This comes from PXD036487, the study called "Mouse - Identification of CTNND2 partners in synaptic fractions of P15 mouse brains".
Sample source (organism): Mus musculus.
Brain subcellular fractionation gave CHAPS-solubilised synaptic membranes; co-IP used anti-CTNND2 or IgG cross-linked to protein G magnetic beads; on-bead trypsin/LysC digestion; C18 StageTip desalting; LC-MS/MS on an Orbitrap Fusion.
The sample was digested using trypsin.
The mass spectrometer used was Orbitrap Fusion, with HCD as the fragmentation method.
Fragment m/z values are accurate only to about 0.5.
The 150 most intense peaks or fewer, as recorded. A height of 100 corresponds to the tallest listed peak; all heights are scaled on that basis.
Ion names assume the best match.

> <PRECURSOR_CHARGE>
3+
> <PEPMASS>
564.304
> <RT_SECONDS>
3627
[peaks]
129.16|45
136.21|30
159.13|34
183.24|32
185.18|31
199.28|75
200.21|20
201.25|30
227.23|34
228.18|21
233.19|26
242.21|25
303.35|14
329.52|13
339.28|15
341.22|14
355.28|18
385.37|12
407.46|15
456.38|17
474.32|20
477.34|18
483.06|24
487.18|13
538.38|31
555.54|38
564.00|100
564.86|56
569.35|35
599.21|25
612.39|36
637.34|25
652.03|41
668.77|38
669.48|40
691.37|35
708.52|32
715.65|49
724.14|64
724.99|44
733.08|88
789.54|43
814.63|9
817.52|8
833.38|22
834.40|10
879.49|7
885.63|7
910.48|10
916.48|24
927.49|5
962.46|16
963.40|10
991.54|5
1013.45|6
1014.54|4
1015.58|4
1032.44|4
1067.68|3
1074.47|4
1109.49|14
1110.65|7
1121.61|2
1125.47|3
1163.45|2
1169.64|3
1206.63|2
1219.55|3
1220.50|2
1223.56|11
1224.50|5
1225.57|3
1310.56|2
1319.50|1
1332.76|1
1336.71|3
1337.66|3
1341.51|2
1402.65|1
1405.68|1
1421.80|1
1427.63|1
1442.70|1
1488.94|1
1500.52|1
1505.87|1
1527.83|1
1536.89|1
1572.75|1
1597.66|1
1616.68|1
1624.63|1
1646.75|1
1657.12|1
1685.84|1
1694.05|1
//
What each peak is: 303.35 (y2 +KR), 691.37 (y5 +MQE), 833.38 (y7 +AA), 962.46 (y8 +E), 1109.49 (y9 +F), 555.54 (y9^2+), 1223.56 (y10 +N), 612.39 (y10^2+), 1336.71 (y11 +L), 668.77 (y11^2+), 733.08 (y12^2+ +Q), 789.54 (y13^2+ +L), 227.23 (b2 +IL), 355.28 (b3 +Q), 1206.63 (y10-NH3), 456.38 (b8-H2O^2+), 199.28 (a2), 834.40 (y7 13C), 963.40 (y8 13C), 1110.65 (y9 13C), 1224.50 (y10 13C), 1337.66 (y11 13C)
Proposed peptide: ILQLNFEAAMQEKR (confidence 99%)
Chemical formula: C74H123N21O22S | Calculated monoisotopic mass: 1689.8872 Da | Backbone bonds with an ion: 9 of 13 | Protein match: Dedicator of cytokinesis protein 9 (Dock9, Q8BIK4) | Protein positions: 290-303 | Species: Mus musculus | Order not shown by the fragments: M10-E12, K13-R14